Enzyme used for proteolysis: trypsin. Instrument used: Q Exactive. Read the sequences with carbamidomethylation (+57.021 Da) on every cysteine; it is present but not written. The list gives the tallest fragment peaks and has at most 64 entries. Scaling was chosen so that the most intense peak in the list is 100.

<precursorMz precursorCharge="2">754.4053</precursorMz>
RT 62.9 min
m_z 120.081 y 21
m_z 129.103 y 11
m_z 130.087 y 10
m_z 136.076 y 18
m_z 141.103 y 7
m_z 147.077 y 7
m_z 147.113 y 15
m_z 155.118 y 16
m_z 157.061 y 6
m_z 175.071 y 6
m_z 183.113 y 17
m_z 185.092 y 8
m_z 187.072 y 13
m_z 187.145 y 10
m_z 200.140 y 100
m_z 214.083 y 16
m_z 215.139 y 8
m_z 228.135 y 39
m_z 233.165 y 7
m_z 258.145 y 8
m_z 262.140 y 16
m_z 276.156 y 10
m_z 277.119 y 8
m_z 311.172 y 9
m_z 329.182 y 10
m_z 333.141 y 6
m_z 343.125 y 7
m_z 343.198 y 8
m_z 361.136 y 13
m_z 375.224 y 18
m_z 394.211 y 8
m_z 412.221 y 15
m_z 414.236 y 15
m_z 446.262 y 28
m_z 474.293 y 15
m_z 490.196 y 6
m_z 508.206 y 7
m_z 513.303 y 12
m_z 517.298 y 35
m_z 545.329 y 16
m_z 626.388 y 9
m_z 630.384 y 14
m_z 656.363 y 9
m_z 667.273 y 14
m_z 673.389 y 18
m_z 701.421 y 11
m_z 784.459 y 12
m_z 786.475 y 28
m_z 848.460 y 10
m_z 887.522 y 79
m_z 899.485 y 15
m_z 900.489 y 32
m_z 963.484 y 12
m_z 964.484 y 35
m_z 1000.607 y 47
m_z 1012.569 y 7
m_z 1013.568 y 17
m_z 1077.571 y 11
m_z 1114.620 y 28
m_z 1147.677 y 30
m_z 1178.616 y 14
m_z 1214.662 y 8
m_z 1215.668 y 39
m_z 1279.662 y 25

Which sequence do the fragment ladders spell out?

The precursor's neutral mass is 1506.796 Da, given m/z 754.4053 and charge 2+.

In the y series, reading runs from the C-terminus and begins at water plus a proton (19.018):
y1 147.113: +128.095 = K
y2 262.140: +115.027 = D
y3 375.224: +113.084 = L/I
y4 474.293: +99.069 = V
y5 545.329: +71.036 = A
y6 673.389: +128.060 = Q
y7 786.475: +113.086 = L/I
y8 887.522: +101.047 = T
y9 1000.607: +113.085 = L/I
y10 1147.677: +147.070 = F
Going from the last y ion to the whole peptide (MH+): 360.13 = an unresolved gap

b series, N-terminal residue first, counted from a proton (1.007):
b2 175.071: +174.064 = possibly S + S
b ion 361.136: +186.065 = possibly W, or A + D, or E + G (order not shown)
b ion 508.206: +147.070 = F
b ion 963.484: +455.278 = an unresolved gap

Together the steps give (174.064 Da)(186.065 Da)FLTLQAVLDK, with each open stretch written as its mass. L stands for leucine or isoleucine, which have the same mass.

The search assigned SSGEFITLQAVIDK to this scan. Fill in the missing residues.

174.064 Da is SS, whose residues add up to 174.064.
186.065 Da is GE, whose residues add up to 186.064.
The whole peptide comes to 1506.793 Da, against 1506.796 measured.

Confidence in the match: 99%
Peaks accounted for: 120.081: imm F; 129.103: y1-H2O; 130.087: y1-NH3; 147.077: a2; 147.113: y1; 157.061: b2-H2O; 175.071: b2; 214.083: b3-H2O; 262.140: y2; 333.141: a4; 343.125: b4-H2O; 343.198: internal-TLQ; 361.136: b4; 375.224: y3; 414.236: internal-TLQA; 474.293: y4; 490.196: b5-H2O; 508.206: b5; 545.329: y5; 656.363: y6-NH3; 673.389: y6; 786.475: y7; 887.522: y8; 963.484: b9; 1000.607: y9; 1147.677: y10